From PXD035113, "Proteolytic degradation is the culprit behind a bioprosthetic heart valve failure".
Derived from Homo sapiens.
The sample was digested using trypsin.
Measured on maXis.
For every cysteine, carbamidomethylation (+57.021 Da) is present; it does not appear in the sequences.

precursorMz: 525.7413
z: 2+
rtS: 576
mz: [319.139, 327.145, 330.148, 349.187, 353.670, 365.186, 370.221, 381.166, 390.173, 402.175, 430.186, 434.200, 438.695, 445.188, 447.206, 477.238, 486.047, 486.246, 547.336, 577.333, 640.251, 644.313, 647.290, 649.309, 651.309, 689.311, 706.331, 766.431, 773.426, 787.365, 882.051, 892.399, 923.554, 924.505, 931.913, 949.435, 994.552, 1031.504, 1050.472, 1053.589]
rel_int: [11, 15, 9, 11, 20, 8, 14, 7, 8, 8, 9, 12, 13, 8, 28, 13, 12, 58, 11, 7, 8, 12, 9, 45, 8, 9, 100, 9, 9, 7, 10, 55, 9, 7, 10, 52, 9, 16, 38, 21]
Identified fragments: 349.187 = y3 +SSR | 486.246 = y4 +H | 649.309 = y5 +Y | 706.331 = y6 +G | 353.670 = y6(2+) | 949.435 = y8 +GW | 402.175 = b4 | 689.311 = y6-17 | 327.145 = b3-18 | 445.188 = GYHS internal
Possible identities:
- TGWGYHSSR, 99%
Theoretical neutral mass: 1049.4679 Da; Backbone bonds with an ion: 5 of 8; Source protein: Vitamin K-dependent protein C (PROC, P04070); Taxon: Homo sapiens